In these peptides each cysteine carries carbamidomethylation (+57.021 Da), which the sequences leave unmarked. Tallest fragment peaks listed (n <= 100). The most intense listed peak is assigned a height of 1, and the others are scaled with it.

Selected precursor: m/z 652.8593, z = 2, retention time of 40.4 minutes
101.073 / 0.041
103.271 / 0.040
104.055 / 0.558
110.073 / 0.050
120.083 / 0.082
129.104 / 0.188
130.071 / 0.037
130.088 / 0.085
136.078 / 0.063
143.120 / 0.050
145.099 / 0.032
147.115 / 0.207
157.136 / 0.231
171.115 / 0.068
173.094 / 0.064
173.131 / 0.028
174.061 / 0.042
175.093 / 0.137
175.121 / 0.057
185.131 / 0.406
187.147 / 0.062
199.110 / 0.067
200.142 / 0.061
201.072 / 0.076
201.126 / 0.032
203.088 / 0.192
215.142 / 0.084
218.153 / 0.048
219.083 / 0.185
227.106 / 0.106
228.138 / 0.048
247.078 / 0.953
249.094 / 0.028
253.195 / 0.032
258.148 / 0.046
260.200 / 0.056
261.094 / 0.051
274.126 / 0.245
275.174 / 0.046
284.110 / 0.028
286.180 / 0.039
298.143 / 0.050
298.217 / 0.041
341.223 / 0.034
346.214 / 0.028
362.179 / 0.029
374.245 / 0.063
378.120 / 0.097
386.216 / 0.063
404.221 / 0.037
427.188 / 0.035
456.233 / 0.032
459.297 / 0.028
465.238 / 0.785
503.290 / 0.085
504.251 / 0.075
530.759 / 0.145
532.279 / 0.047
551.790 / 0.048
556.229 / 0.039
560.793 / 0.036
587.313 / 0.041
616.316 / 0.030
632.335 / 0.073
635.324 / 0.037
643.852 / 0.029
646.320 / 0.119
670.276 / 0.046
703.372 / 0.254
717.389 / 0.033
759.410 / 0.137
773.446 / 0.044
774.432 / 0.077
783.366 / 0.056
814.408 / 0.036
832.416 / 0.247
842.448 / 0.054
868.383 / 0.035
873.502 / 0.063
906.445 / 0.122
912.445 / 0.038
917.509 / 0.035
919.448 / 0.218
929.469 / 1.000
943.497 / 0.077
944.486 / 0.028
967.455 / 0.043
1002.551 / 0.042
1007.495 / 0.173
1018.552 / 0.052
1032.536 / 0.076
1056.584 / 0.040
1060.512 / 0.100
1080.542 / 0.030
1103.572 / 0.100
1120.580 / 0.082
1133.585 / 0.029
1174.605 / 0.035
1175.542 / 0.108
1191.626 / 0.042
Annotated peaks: 101.073 [imm(Q)], 104.055 [imm(M)], 129.104 [y1-H2O], 130.088 [y1-NH3], 147.115 [y1], 157.136 [a2], 185.131 [b2], 258.148 [y2-NH3], 275.174 [y2], 286.180 [ALT internal], 298.217 [b3], 362.179 [LTM[Oxidation] internal], 404.221 [y3], 504.251 [y8 2+], 532.279 [y4], 551.790 [y9-H2O 2+], 560.793 [y9 2+], 587.313 [y10-H2O 2+], 643.852 [precursor-H2O 2+], 646.320 [y5], 759.410 [y6], 842.448 [y7-CH4SO], 906.445 [y7], 943.497 [y8-CH4SO], 1007.495 [y8], 1056.584 [y9-CH4SO], 1120.580 [y9], 1191.626 [y10]
Peptide: IALTM[Oxidation]LNQEQK (99%)
Modifications: oxidation on M5
Theoretical neutral mass: 1303.6806 Da
Explained intensity: 29%
Bonds covered: 10 of 10
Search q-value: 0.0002
Species: Carnobacterium maltaromaticum
Measured neutral mass: 1303.704 Da
Stretches of unproven order: none
Looks chimeric with: MAALSDEELQAK [z=2] - 203.088 [b2], 218.153 [y2], 274.126 [b3], 346.214 [y3], 459.297 [y4], 717.389 [y6], 832.416 [y7], 919.448 [y8], 1032.536 [y9], 1103.572 [y10], 1174.605 [y11]

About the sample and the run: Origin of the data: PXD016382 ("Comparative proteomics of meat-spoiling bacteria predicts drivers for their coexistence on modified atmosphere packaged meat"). Conditions of this sample: material: bacterial cells; medium: meat simulation medium; time: exponential growth phase. The proteins underwent trypsin digestion. Spectra were recorded on Q Exactive HF-X using HCD fragmentation.